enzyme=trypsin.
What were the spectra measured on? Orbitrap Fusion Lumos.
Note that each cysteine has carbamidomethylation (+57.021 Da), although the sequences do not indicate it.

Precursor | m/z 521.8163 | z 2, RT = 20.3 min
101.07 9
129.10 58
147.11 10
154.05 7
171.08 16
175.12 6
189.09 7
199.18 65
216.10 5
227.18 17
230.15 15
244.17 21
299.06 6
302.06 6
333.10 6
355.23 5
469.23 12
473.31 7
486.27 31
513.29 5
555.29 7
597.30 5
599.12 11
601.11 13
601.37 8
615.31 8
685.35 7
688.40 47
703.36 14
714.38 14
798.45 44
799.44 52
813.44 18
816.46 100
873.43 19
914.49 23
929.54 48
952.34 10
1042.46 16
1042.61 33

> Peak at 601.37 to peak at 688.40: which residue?
The interval measures 87.03 and matches serine (S), residue mass 87.03.

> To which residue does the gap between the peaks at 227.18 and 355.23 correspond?
For a gap of 128.05, the match is glutamine (Q), with residue mass 128.06.

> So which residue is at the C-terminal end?
That is lysine (K).

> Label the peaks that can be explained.
mz,ion
101.07,immonium Q
129.10,y(1)-H2O
147.11,y(1)
199.18,a(2)
216.10,int QS
227.18,b(2)
230.15,int TK
244.17,y(2)
355.23,b(3)
473.31,y(4)
601.37,y(5)
688.40,y(6)
798.45,y(7)-H2O
799.44,y(7)-NH3
816.46,y(7)
929.54,y(8)

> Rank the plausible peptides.
IIQSQTKPK
How sure: 99%

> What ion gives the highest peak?
That's y(7) at m/z 816.46, in other words the last 7 residues (QSQTKPK), charge 1+.

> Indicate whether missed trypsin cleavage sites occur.
No.

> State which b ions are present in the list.
b2 and b3.

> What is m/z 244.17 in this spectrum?
The annotation at m/z 244.17 is y(2), which stands for the last 2 residues (PK), charge 1+.